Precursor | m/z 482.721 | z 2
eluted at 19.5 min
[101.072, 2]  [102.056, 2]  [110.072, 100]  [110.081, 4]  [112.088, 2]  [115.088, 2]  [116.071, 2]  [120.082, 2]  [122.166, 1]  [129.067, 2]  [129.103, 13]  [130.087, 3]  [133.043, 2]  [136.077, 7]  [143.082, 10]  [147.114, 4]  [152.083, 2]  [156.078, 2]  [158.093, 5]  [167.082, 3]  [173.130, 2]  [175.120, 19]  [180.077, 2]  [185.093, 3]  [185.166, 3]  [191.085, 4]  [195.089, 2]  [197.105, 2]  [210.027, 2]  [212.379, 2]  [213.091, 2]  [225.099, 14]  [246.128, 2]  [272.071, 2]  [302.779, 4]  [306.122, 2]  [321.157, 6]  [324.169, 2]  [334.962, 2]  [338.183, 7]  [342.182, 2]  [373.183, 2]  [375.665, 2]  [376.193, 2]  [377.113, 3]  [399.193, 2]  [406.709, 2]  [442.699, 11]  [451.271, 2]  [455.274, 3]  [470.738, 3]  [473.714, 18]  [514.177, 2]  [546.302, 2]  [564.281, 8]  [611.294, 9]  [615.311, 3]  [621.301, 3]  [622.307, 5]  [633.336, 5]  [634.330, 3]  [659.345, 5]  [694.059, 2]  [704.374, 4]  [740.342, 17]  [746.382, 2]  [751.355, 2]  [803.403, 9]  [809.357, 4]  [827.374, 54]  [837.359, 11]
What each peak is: y1+ +R at 175.12, y2+ +Y at 338.18, y3+ +I at 451.27, y4+ +C[Carbamidomethyl] at 611.29, y5+ +E at 740.34, y6+ +S at 827.37, b2+ +HS at 225.10, b4+ +EC[Carbamidomethyl] at 514.18, y1-NH3+ at 158.09, y2-NH3+ at 321.16, y6-H2O+ at 809.36, a2+ at 197.11, precursor-H2O++ at 473.71, internal-SEC[Carbamidomethyl] at 377.11, E immonium at 102.06, H immonium at 110.07, R-NH3 immonium at 112.09, C(cam) immonium at 133.04, Y immonium at 136.08
Candidates, best first: {"HSEC[Carbamidomethyl]IYR": "99%"}
Formula: C40H61N13O13S
Theoretical neutral mass: 963.4233 Da
Residues the ladder does not order: none

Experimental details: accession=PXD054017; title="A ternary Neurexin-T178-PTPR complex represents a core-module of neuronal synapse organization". The study's record names Mus musculus and Rattus norvegicus. The protease here was trypsin. Method used for fragmentation: HCD.